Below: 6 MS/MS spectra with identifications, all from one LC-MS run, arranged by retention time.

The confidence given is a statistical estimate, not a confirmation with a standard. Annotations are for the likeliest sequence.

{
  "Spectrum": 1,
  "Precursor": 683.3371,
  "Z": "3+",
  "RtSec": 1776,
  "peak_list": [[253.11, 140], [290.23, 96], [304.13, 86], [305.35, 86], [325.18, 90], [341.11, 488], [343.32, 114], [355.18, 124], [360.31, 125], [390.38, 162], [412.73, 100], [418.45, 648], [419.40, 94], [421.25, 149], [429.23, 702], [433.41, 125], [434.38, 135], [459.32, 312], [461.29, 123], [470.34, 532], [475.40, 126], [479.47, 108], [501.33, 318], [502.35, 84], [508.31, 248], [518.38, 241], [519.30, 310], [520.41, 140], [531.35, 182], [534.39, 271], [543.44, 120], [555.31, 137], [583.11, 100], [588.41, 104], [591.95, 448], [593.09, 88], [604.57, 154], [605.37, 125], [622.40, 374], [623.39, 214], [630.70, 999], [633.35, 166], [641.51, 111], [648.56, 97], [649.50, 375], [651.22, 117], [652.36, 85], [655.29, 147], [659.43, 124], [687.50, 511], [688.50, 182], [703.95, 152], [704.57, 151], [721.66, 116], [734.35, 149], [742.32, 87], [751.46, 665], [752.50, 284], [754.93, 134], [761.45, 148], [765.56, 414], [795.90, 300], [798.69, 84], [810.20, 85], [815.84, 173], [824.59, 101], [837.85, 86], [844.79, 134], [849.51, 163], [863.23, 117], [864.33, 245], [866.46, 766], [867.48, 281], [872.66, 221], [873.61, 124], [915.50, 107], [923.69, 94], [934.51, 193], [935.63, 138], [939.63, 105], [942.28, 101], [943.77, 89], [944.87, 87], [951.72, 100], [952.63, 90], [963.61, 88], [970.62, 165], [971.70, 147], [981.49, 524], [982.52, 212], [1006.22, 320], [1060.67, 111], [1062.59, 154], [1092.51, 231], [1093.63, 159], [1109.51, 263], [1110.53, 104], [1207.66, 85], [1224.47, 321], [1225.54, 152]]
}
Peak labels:
* 360.31 = y3
* 459.32 = y4
* 588.41 = y5
* 751.46 = y6
* 866.46 = y7
* 981.49 = y8
* 1109.51 = y9
* 555.31 = y9²⁺
* 1224.47 = y10
* 765.56 = y13²⁺
* 815.84 = y14²⁺
* 418.45 = b1
* 519.30 = b2
* 687.50 = b4
* 824.59 = b5
* 939.63 = b6
* 470.34 = b6²⁺
* 534.39 = b7²⁺
* 591.95 = b8²⁺
* 649.50 = b9²⁺
* 734.35 = y6-NH3
* 390.38 = a1
* 419.40 = b1+i
* 520.41 = b2+i
* 688.50 = b4+i
* 752.50 = y6+i
* 867.48 = y7+i
* 982.52 = y8+i
* 1110.53 = y9+i
* 1225.54 = y10+i
Top hit: [iTRAQ8plex]-ITPAHDQN[Deamidated]DYEVGQR [confident, 99%]
Error: -0.9 ppm; Backbone bonds with an ion: 11 of 14

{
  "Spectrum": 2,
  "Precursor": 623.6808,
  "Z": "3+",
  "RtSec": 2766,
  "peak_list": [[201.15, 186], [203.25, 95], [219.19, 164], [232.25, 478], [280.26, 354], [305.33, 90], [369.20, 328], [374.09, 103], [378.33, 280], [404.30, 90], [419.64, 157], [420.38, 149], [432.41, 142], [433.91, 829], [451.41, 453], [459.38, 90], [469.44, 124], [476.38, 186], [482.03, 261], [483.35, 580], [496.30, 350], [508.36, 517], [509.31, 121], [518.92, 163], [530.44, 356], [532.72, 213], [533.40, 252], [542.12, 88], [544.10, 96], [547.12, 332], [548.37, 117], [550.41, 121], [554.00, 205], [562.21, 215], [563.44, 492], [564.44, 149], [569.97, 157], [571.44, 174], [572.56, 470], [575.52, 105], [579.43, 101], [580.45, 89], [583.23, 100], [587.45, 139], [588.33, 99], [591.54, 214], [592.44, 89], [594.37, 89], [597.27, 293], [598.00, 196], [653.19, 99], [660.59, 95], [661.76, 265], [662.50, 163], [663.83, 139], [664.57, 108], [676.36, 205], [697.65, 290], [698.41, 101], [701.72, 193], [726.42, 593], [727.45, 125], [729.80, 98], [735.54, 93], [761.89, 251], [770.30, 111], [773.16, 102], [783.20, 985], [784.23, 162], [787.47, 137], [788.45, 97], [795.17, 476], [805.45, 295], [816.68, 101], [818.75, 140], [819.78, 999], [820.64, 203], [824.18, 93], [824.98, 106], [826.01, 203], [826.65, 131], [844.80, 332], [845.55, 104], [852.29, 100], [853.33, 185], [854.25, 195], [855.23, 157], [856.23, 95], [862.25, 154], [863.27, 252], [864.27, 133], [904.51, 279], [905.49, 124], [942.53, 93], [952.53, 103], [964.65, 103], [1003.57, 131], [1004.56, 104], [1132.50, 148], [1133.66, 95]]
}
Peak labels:
* 232.25 = y2
* 476.38 = y4
* 547.12 = y5
* 676.36 = y6
* 805.45 = y7
* 904.51 = y8
* 1003.57 = y9
* 1132.50 = y10
* 369.20 = b1²⁺
* 433.91 = b2²⁺
* 483.35 = b3²⁺
* 697.65 = b7²⁺
* 819.78 = b9²⁺
* 905.49 = y8+i
* 1004.56 = y9+i
* 1133.66 = y10+i
Top hit: [iTRAQ8plex]-K[iTRAQ8plex]EVVEEAEN[Deamidated]GR [probable, 90%]
Error: +5.6 ppm; Backbone bonds with an ion: 8 of 10

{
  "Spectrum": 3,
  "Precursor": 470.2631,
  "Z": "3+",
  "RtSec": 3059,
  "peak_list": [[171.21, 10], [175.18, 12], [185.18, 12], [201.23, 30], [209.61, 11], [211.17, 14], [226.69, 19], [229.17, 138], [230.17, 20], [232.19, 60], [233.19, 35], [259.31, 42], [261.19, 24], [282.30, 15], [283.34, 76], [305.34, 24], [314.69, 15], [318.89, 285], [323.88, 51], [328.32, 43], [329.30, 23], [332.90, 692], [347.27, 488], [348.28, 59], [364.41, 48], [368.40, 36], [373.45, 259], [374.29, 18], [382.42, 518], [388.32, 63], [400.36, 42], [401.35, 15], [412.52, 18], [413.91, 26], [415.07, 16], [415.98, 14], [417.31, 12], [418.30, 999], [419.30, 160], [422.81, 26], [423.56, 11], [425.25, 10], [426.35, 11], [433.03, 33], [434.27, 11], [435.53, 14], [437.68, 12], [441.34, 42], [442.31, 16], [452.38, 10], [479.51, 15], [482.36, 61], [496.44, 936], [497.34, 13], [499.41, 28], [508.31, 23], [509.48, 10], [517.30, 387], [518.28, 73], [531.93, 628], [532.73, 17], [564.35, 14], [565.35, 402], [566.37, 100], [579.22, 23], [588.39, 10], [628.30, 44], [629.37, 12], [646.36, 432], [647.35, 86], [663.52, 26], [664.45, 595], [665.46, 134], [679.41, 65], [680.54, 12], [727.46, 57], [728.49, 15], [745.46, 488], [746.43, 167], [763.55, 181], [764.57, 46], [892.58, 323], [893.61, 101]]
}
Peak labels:
* 232.19 = y2
* 347.27 = y3
* 418.30 = y4
* 517.30 = y5
* 259.31 = y5²⁺
* 646.36 = y6
* 323.88 = y6²⁺
* 745.46 = y7
* 373.45 = y7²⁺
* 422.81 = y8²⁺
* 565.35 = b2
* 664.45 = b3
* 332.90 = b3²⁺
* 763.55 = b4
* 382.42 = b4²⁺
* 892.58 = b5
* 496.44 = b6²⁺
* 531.93 = b7²⁺
* 727.46 = y7-H2O
* 419.30 = y4+i
* 518.28 = y5+i
* 566.37 = b2+i
* 647.35 = y6+i
* 665.46 = b3+i
* 728.49 = y7-H2O+i
* 746.43 = y7+i
* 764.57 = b4+i
* 893.61 = b5+i
Top hit: [iTRAQ8plex]-M[Oxidation]LVVEVAN[Deamidated]GR [probable, 90%]
Error: -1.7 ppm; Backbone bonds with an ion: 7 of 9

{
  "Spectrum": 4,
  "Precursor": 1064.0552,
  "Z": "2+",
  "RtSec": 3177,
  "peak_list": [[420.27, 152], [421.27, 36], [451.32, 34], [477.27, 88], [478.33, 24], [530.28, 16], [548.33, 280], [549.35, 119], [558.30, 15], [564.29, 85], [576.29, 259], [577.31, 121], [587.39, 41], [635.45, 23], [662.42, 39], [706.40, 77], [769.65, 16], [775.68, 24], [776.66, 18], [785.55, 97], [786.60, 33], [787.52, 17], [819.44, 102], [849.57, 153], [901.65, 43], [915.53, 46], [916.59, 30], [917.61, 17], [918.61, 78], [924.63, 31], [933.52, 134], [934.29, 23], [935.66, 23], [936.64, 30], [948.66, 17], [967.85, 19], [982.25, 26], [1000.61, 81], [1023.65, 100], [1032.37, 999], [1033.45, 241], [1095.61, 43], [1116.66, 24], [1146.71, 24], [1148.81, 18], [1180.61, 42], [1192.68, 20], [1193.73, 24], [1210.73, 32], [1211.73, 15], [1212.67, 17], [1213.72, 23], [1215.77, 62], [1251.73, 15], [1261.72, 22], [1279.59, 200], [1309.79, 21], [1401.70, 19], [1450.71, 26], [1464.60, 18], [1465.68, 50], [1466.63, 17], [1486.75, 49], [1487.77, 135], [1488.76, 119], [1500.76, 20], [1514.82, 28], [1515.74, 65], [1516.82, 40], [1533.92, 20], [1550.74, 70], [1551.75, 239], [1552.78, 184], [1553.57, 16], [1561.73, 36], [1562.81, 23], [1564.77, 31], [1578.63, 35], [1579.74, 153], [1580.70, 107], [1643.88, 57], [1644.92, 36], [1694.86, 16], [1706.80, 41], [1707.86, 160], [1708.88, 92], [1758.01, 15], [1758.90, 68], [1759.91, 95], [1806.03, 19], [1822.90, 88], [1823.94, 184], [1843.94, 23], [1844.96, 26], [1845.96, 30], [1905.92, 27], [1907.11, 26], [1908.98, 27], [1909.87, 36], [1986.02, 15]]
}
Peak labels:
* 451.32 = y1
* 662.42 = y3
* 775.68 = y4
* 935.66 = y5
* 1706.80 = y12
* 420.27 = b1
* 477.27 = b2
* 576.29 = b3
* 915.53 = b6
* 1578.63 = b11
* 918.61 = y5-NH3
* 1193.73 = y7-H2O
* 1561.73 = b11-NH3
* 548.33 = y2 or a3
* 421.27 = b1+i
* 478.33 = b2+i
* 577.31 = b3+i
* 916.59 = b6+i
* 1562.81 = b11-NH3+i
Top hit: [iTRAQ8plex]-DGVPLEM[Oxidation]EC[Carbamidomethyl]INPK[iTRAQ8plex] with an M+1 precursor [probable, 90%]
Backbone bonds with an ion: 9 of 12

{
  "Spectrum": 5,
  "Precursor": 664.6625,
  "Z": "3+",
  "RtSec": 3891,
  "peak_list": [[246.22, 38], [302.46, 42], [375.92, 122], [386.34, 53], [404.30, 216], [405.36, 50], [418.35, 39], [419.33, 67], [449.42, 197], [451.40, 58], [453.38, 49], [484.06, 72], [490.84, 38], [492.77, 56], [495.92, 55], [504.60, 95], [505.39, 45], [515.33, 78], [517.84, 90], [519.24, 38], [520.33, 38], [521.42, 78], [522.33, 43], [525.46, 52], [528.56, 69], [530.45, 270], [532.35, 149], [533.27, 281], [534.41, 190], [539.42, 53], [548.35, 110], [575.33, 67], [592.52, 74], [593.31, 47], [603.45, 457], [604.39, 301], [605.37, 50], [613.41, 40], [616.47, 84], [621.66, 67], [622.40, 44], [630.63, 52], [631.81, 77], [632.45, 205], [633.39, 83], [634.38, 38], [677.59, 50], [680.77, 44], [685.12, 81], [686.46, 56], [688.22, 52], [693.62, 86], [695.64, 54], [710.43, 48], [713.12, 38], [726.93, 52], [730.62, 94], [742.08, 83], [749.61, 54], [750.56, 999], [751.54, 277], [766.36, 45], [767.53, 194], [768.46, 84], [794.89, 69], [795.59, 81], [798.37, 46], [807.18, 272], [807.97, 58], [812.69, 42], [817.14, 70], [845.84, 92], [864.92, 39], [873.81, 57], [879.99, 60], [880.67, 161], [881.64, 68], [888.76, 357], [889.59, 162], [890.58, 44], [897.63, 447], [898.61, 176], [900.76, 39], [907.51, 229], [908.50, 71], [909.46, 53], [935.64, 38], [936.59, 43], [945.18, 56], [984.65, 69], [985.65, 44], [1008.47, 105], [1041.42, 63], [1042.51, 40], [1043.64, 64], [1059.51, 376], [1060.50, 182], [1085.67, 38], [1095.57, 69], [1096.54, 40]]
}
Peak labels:
* 246.22 = y2
* 404.30 = y4
* 533.27 = y5
* 632.45 = y6
* 907.51 = y8
* 1008.47 = y9
* 1095.57 = y10
* 548.35 = y10²⁺
* 419.33 = b1
* 532.35 = b2
* 603.45 = b3
* 750.56 = b4
* 375.92 = b4²⁺
* 897.63 = b5
* 449.42 = b5²⁺
* 984.65 = b6
* 1085.67 = b7
* 730.62 = b10²⁺
* 405.36 = y4+i
* 633.39 = y6+i
* 751.54 = b4+i
* 898.61 = b5+i
* 908.50 = y8+i
* 985.65 = b6+i
* 1096.54 = y10+i
Top hit: [iTRAQ8plex]-NIAFFSTN[Deamidated]C[Carbamidomethyl]VEGTAR [confident, 98%]
Error: -3.4 ppm; Backbone bonds with an ion: 11 of 14

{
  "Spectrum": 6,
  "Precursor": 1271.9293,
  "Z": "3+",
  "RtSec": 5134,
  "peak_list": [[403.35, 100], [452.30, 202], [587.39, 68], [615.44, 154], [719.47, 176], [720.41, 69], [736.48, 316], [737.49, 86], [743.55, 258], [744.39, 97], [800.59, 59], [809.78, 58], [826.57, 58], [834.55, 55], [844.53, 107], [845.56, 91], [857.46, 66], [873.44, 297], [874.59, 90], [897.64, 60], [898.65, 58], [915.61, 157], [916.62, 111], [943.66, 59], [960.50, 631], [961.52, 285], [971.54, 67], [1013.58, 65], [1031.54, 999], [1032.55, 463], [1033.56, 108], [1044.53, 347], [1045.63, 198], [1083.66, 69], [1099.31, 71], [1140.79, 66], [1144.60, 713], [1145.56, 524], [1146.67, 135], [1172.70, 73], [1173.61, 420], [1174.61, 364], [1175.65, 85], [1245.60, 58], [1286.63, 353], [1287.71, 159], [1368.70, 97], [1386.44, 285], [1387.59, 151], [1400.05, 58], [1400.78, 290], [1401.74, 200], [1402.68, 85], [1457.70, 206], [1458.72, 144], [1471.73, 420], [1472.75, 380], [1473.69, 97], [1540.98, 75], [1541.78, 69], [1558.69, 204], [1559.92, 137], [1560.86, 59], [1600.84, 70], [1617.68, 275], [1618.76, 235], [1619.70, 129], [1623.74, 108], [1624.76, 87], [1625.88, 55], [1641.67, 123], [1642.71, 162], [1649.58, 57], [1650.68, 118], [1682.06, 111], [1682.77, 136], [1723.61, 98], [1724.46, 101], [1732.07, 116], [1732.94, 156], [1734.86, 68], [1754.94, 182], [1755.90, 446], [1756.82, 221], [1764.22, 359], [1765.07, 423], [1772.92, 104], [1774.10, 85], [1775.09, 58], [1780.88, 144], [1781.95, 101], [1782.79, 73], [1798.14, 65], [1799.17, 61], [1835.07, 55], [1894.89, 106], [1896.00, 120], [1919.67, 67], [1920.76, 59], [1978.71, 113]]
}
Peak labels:
* 403.35 = y3
* 736.48 = y5
* 873.44 = y6
* 960.50 = y7
* 1031.54 = y8
* 1144.60 = y9
* 1457.70 = y12
* 1617.68 = y13
* 1780.88 = y14
* 1894.89 = y15
* 1682.06 = y28²⁺
* 452.30 = b1
* 615.44 = b2
* 743.55 = b3
* 844.53 = b4
* 915.61 = b5
* 1044.53 = b6
* 1173.61 = b7
* 1286.63 = b8
* 1400.78 = b9
* 1471.73 = b10
* 1558.69 = b11
* 1772.92 = b13
* 1099.31 = b16²⁺
* 1764.22 = b27²⁺
* 1013.58 = y8-H2O
* 1368.70 = y11-H2O
* 826.57 = b4-H2O
* 897.64 = b5-H2O
* 1755.90 = b13-NH3
* 587.39 = a2
* 1754.94 = b13-H2O or b27-H2O²⁺
* 737.49 = y5+i
* 744.39 = b3+i
* 874.59 = y6+i
* 916.62 = b5+i
* 961.52 = y7+i
* 1032.55 = y8+i
* 1045.63 = b6+i
* 1145.56 = y9+i
* 1174.61 = b7+i
* 1287.71 = b8+i
* 1401.74 = b9+i
* 1458.72 = y12+i
* 1472.75 = b10+i
* 1618.76 = y13+i
* 1756.82 = b13-NH3+i
* 1774.10 = b13+i
* 1781.95 = y14+i
* 1896.00 = y15+i
Top hit: [iTRAQ8plex]-FYQTAEELNASTLM[Oxidation]NYC[Carbamidomethyl]AEIIASHW[Dioxidation]DDLR [probable, 85%] or another sequence or form [unlikely, 15%]
Error: +1.5 ppm; Backbone bonds with an ion: 23 of 28

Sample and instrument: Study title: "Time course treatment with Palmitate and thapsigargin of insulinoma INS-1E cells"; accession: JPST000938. In terms of species, the sample is from Rattus rattus. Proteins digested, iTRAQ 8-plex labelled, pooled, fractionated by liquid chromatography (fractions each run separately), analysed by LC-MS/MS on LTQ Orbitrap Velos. Experimental condition: material: INS-1E insulinoma cells; strain: INS-1E. Enzymatic digestion was performed using trypsin. Fragmentation was carried out by CID, with LTQ Orbitrap Velos as the instrument. Fragment masses are of low resolution, good to about 0.5 m/z.